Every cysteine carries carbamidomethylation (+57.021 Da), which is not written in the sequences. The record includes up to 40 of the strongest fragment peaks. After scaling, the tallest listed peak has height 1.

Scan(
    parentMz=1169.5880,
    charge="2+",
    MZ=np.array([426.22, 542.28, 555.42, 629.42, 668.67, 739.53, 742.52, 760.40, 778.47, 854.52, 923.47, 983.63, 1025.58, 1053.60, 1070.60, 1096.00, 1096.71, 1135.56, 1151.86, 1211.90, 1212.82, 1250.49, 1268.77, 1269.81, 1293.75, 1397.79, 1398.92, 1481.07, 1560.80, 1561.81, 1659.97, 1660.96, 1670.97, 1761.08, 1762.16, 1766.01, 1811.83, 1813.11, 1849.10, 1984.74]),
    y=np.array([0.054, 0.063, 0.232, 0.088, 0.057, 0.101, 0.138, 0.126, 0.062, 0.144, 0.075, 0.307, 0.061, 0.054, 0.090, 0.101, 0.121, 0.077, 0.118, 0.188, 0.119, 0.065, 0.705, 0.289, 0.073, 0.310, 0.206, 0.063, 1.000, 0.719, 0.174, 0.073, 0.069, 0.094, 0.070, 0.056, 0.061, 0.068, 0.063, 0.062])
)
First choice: LTYLSTVYEGDLEDALEALGR[Label:13C(6)15N(4)]
Est. probability: 99%
Mods: a heavy SILAC label on R21 | Precursor error: -0.0 ppm | Intensity explained: 82% | Cleavages seen: 13 of 20 | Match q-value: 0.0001 | From protein: Glutamate synthase, large subunit (gltB, A0A0H3KEH4) | Protein positions: 573-593 | Taxon: Staphylococcus aureus | Residues the ladder does not order: L1-S5, A18-R21
Assignments: y4 (426.22), y5 (555.42), y6 (668.67), y7 (739.53), b7-H2O (760.40), b7 (778.47), y8 (854.52), b8-H2O (923.47), y9 (983.63), b9 (1070.60), y10 (1096.71), y11 (1211.90), y11 13C (1212.82), y12 (1268.77), y12 13C (1269.81), y13 (1397.79), y13 13C (1398.92), y14 (1560.80), y14 13C (1561.81), y15 (1659.97), y15 13C (1660.96), b15 (1670.97), y16 (1761.08), y16 13C (1762.16), b16-H2O (1766.01)

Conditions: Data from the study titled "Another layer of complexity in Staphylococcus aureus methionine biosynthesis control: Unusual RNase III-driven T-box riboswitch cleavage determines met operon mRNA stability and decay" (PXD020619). The sample comes from Staphylococcus aureus subsp. aureus str. Newman. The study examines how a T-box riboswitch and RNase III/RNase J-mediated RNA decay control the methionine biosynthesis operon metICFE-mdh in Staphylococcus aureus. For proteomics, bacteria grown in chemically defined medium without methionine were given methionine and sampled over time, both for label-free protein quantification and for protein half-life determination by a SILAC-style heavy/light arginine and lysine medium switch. Digestion was done with trypsin. Fragment m/z values are accurate only to about 0.5.